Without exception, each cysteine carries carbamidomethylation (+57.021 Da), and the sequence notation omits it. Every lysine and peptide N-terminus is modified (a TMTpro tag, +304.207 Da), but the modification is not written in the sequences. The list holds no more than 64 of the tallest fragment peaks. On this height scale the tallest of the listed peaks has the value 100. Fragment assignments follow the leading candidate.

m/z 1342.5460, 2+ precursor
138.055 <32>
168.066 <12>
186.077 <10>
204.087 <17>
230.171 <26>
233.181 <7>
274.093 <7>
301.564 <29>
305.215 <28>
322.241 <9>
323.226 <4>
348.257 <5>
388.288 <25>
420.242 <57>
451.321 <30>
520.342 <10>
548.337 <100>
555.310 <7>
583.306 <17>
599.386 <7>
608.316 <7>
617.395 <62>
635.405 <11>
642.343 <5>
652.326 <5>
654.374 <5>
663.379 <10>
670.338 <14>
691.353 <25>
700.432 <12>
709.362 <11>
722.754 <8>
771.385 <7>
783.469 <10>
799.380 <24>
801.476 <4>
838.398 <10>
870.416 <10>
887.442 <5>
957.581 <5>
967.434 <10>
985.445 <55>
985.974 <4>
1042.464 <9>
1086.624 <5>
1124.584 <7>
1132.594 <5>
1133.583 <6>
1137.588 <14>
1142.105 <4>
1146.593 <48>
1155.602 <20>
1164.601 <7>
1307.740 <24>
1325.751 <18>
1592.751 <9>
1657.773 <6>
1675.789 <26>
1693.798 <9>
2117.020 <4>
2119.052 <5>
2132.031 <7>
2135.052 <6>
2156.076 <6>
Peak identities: 451.321 y1 | 420.242 b1 | 583.306 b2 | 670.338 b3 | 799.380 b4 | 870.416 b5 | 985.445 b6 | 1042.464 b7 | 520.342 y2-H3PO4 | 617.395 y3-H3PO4 | 652.326 b3-H2O | 967.434 b6-H2O | 555.310 a2 | 642.343 a3 | 771.385 a4 | 305.215 whole tag
Sequence: DYSEADGLS(+79.97)ERT(+79.97)T(+79.97)PS(+79.97)K (highly likely)
Mods: phosphorylation on S9, phosphorylation on T12, phosphorylation on T13 and phosphorylation on S15 | Share of listed intensity explained: 35% | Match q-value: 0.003 | Stretches of unproven order: L8-S15

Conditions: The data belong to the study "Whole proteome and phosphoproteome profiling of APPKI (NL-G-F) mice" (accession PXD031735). The material is from Mus musculus. Experimental condition: material: brain. Protein cleavage by trypsin. The peptide ions were fragmented by HCD; the mass spectrometer was Q Exactive HF.